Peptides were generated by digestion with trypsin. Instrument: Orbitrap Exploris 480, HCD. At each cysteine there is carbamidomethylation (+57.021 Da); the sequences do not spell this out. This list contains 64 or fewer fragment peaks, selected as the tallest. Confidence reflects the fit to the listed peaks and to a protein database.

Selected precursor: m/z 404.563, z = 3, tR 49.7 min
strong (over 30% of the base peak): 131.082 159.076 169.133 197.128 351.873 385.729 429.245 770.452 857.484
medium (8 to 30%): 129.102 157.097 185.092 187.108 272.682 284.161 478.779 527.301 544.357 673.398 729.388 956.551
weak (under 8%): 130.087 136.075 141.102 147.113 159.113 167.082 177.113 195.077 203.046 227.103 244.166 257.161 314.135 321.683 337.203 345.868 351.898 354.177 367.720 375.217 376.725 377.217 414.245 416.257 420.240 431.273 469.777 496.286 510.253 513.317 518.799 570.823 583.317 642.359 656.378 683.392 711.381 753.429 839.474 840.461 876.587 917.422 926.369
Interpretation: ASPVSPELRQK [99%]
Modified residues: none | Molecular formula: C52H90N16O17 | Backbone bonds with an ion: 9 of 10 | Precursor neutral mass: 1210.667 Da | Cleavage: one end was not made by the enzyme
What each peak is:
129.10: y1-H2O
130.09: y1-NH3
131.08: a2
147.11: y1
157.10: internal-SP-CO
159.08: b2
159.11: internal-VS-CO
167.08: internal-SP-H2O
169.13: internal-PV-CO
185.09: internal-SP
187.11: internal-VS
197.13: internal-PV
227.10: internal-PE
257.16: y2-H2O
272.68: y4(2+)
284.16: internal-SPV
314.14: internal-SPE
337.20: y5(2+)
351.87: y9(3+)
376.73: y6-H2O(2+)
377.22: y6-NH3(2+)
385.73: y6(2+)
414.25: y3-NH3
420.24: y7-H2O(2+)
429.25: y7(2+)
431.27: y3
469.78: y8-H2O(2+)
478.78: y8(2+)
496.29: internal-PELR
510.25: internal-PVSPE
527.30: y9(2+)
544.36: y4
570.82: y10(2+)
656.38: y5-NH3
673.40: y5
753.43: y6-NH3
770.45: y6
839.47: y7-H2O
840.46: y7-NH3
857.48: y7
956.55: y8